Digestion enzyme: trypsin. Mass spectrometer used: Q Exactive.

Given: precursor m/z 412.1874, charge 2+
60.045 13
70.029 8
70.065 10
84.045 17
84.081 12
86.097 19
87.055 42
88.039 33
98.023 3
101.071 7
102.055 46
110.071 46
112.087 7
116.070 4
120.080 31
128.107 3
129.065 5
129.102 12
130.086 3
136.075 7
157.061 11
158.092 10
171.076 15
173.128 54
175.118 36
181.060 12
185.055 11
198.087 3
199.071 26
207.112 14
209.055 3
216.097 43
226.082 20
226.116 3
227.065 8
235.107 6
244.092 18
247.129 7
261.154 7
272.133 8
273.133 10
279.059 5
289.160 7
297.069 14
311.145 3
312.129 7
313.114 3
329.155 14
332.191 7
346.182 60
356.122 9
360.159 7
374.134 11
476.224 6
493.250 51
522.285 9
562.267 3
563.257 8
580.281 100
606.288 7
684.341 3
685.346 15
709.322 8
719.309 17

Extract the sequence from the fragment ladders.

The precursor's neutral mass is 822.360 Da, given m/z 412.1874 and charge 2+.

Start at 19.018 (water plus a proton) and follow the y series from the C-terminus:
y1 175.118: +156.100 = R
y2 289.160: +114.042 = N
y3 346.182: +57.022 = G
y4 493.250: +147.068 = F
y5 580.281: +87.031 = S
y6 709.322: +129.041 = E
From the final y ion to the full peptide (MH+): 114.05 = N

The peptide NESFGNR is the match, with a theoretical mass of 822.362 Da.

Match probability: 0.99
Assigned peaks: 580.281 is y5 | 346.182 is y3 | 493.250 is y4 | 102.055 is imm. E | 216.097 is a2 | 87.055 is a1 | 175.118 is y1 | 120.080 is imm. F | 226.082 is b2-H2O | 244.092 is b2 | 84.045 is imm. E-H2O | 207.112 is internal SF-CO | 329.155 is y3-NH3 | 60.045 is imm. S | 158.092 is y1-NH3 | 709.322 is y6 | 227.065 is b2-NH3 | 563.257 is y5-NH3 | 272.133 is y2-NH3 | 289.160 is y2 | 247.129 is y4(2+) | 112.087 is imm. R-NH3 | 476.224 is y4-NH3 | 235.107 is internal SF | 562.267 is y5-H2O | 313.114 is b3-H2O